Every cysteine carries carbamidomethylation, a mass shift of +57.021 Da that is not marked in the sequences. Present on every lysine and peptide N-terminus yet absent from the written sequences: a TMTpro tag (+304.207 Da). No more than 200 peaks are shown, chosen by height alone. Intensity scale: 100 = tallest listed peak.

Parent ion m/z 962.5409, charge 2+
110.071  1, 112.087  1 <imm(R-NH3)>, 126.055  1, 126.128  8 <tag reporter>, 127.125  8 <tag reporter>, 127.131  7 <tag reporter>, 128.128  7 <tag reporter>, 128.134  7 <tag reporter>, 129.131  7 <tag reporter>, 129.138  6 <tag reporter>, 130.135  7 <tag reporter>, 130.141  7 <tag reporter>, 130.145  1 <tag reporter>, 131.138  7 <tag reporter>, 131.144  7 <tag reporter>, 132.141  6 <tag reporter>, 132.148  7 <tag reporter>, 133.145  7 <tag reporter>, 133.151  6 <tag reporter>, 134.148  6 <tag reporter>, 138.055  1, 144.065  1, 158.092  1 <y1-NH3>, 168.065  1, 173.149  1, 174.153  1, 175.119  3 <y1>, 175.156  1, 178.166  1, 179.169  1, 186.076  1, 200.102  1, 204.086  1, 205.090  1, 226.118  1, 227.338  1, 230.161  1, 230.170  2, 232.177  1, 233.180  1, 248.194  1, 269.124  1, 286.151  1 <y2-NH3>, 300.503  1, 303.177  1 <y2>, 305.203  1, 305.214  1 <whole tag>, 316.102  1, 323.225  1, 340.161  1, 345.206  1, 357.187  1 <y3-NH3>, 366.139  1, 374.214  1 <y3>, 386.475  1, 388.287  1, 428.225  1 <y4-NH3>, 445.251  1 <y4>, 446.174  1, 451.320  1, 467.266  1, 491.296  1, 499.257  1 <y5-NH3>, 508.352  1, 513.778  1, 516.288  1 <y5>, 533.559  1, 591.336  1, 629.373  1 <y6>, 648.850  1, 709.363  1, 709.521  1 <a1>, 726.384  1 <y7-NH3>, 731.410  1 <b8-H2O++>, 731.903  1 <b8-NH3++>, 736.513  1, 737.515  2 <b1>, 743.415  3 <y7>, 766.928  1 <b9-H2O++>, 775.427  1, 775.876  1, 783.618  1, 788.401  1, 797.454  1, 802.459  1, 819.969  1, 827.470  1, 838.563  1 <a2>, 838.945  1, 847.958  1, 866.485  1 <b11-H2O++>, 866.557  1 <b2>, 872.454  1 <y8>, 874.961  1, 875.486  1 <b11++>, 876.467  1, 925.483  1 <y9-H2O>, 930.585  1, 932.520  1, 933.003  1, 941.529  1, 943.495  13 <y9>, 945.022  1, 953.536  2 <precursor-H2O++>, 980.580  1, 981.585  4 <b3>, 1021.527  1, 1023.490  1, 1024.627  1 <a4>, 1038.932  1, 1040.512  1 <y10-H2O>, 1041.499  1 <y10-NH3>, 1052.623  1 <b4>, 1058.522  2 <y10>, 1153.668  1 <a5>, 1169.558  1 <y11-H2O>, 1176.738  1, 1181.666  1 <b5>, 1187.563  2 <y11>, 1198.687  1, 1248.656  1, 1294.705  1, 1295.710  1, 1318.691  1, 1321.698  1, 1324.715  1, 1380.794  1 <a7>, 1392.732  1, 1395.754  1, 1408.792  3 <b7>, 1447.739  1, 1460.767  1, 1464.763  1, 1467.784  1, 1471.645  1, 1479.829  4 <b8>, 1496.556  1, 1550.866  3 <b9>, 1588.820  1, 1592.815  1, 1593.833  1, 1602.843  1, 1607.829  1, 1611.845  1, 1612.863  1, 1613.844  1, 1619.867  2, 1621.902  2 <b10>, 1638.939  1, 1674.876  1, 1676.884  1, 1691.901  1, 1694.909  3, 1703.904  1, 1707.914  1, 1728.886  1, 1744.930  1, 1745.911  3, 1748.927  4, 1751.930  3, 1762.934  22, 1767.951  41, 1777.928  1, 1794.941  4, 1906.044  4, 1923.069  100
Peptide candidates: {"KEDAENLAAAQR": 0.99}
Chemical formula: C69[13C]14H140N20[15N]4O27
Explained intensity: 44%
Bond coverage: 11 of 11
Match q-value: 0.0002
Observed mass: 1923.067 Da
Order taken from the database: none

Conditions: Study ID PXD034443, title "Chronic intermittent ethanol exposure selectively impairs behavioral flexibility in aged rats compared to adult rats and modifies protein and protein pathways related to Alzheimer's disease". Source organism: Rattus norvegicus. Experimental condition: material: hippocampus; time: young adult (8 weeks old at start); tmt mix: ethanol gavage and water gavage rats; fraction: 21. Cleavage enzyme: trypsin. Which instrument? Q Exactive HF.